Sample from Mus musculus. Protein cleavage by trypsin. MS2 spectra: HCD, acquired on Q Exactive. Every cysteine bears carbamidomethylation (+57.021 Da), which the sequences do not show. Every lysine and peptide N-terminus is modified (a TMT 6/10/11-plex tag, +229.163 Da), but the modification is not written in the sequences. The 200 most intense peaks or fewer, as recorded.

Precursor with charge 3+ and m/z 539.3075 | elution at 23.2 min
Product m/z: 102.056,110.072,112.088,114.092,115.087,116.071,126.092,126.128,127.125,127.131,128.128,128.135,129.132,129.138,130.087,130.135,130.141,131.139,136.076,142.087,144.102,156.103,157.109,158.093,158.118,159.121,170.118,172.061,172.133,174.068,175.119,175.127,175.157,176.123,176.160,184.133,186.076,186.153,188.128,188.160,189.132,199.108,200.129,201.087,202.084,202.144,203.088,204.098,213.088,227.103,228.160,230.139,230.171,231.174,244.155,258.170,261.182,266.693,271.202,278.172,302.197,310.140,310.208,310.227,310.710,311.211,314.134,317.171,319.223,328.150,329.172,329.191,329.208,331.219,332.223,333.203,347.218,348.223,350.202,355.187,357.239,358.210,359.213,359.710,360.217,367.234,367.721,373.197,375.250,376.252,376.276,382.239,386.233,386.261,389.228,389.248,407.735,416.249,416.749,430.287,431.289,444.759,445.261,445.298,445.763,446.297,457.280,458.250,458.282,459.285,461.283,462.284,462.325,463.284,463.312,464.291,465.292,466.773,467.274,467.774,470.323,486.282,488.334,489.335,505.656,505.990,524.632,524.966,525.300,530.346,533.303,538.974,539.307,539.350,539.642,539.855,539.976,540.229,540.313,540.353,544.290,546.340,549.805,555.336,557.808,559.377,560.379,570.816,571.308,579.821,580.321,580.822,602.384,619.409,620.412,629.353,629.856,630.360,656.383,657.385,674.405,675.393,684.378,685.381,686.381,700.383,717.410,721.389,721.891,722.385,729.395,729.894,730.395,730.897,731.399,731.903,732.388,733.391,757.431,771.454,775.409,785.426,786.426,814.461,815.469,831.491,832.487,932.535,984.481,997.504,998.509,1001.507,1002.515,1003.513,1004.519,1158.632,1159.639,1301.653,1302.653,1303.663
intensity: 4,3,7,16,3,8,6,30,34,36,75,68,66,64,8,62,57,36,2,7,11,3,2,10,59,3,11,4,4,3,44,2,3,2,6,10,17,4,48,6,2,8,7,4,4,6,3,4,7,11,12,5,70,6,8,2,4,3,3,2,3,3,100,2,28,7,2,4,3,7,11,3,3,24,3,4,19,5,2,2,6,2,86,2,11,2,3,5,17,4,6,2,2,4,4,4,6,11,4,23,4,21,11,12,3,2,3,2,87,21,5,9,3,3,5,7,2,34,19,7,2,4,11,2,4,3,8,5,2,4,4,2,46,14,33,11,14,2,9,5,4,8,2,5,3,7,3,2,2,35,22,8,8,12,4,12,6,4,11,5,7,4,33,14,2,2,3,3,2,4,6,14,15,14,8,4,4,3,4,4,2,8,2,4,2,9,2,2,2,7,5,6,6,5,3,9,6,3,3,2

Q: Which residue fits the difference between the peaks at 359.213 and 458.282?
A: Subtraction gives 99.069, which matches the residue mass of valine (V) (99.068).

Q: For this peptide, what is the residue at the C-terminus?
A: It is arginine (R).

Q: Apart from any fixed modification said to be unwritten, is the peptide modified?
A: No, there is none to report.

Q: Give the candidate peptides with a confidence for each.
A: EVPETPDSKR - high

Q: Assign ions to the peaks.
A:
175.119	y1+ +R
266.693	y2++ +K
619.409	y3+ +S
310.208	y3++
367.721	y4++ +D
831.491	y5+ +P
416.249	y5++
932.535	y6+ +T
466.773	y6++
1158.632	y8+ +PE
579.821	y8++
629.353	y9++ +V
359.213	b1+ +E
458.282	b2+ +V
555.336	b3+ +P
684.378	b4+ +E
785.426	b5+ +T
997.504	b7+ +PD
157.109	y1-H2O+
158.093	y1-NH3+
602.384	y3-NH3+
717.410	y4-NH3+
814.461	y5-NH3+
407.735	y5-NH3++
570.816	y8-H2O++
571.308	y8-NH3++
331.219	a1+
430.287	a2+
656.383	a4+
757.431	a5+
533.303	precursor-H2O+++
539.307	precursor+++
199.108	int(TP)
213.088	int(PD)
227.103	int(PE)
310.140	int(PET-H2O)
314.134	int(TPD)
328.150	int(PET)
445.298	int(SK)
540.229	int(PETPD)
102.056	imm(E)
112.088	imm(R-NH3)
230.171	cleaved tag
126.128	reporter ion
127.125	reporter ion
127.131	reporter ion
128.128	reporter ion
128.135	reporter ion
129.132	reporter ion
129.138	reporter ion
130.135	reporter ion
130.141	reporter ion
131.139	reporter ion
176.123	y1+ isotope
231.174	cleaved tag isotope
310.710	y3++ isotope
311.211	y3++ 2nd isotope
332.223	a1+ isotope
360.217	b1+ isotope
416.749	y5++ isotope
431.289	a2+ isotope
446.297	int(SK) isotope
459.285	b2+ isotope
467.274	y6++ isotope
467.774	y6++ 2nd isotope
539.642	precursor+++ isotope
539.976	precursor+++ 2nd isotope
540.313	precursor+++ 3rd isotope
580.321	y8++ isotope
580.822	y8++ 2nd isotope
620.412	y3+ isotope
629.856	y9++ isotope
630.360	y9++ 2nd isotope
657.385	a4+ isotope
685.381	b4+ isotope
686.381	b4+ 2nd isotope
786.426	b5+ isotope
815.469	y5-NH3+ isotope
832.487	y5+ isotope
998.509	b7+ isotope
1159.639	y8+ isotope

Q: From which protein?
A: 17S U2 SnRNP complex component HTATSF1 (Htatsf1, Q8BGC0), residues 105 to 114.